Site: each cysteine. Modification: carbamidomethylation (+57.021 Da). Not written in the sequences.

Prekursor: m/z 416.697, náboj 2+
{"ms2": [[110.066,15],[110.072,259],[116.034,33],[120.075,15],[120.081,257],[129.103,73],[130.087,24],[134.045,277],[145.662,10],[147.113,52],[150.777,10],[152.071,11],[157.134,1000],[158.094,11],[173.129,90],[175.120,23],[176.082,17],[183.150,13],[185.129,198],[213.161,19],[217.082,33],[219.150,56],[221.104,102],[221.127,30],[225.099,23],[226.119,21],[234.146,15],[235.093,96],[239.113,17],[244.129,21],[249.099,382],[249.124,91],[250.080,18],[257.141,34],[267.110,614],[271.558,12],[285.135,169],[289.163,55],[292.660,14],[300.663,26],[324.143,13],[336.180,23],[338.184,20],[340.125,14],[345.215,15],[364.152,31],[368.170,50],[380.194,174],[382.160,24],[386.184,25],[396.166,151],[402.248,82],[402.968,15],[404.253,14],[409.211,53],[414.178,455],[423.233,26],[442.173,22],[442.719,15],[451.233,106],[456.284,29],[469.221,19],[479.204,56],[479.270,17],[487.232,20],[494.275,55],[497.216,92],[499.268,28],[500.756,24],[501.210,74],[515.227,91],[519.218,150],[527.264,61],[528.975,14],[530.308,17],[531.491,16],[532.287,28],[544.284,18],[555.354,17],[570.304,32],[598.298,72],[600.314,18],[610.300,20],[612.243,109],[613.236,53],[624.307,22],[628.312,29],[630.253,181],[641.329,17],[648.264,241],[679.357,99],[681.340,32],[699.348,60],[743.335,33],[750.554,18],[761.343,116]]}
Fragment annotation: 134.045 y1, 235.093 y2, 382.160 y3, 519.218 y4, 648.264 y5, 761.343 y6, 185.129 b2, 451.233 b4, 226.119 b4^2, 598.298 b5, 699.348 b6, 116.034 y1-H2O, 217.082 y2-H2O, 364.152 y3-H2O, 501.210 y4-H2O, 630.253 y5-H2O, 743.335 y6-H2O, 681.340 b6-H2O, 157.134 a2, 570.304 a5, 221.127 FT-CO internal, 239.113 EH-CO internal, 249.099 EH-H2O internal, 249.124 FT internal, 257.141 HF-CO internal, 267.110 EH internal, 285.135 HF internal, 368.170 HFT-H2O internal, 380.194 LEH internal, 386.184 HFT internal, 396.166 EHF-H2O internal, 414.178 EHF internal, 515.227 EHFT internal, 527.264 LEHF internal, 110.072 H immonium, 120.081 F immonium
Possible sequences:
  ALEHFTD (99%)
Modifications: none
Theoretical neutral mass: 831.3763 Da
From protein: Clathrin heavy chain 1 (CLTC, Q00610)
Protein positions: 626-632
Species: Homo sapiens
Order not shown by the fragments: none

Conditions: Sample from Homo sapiens. Precursors were fragmented using HCD.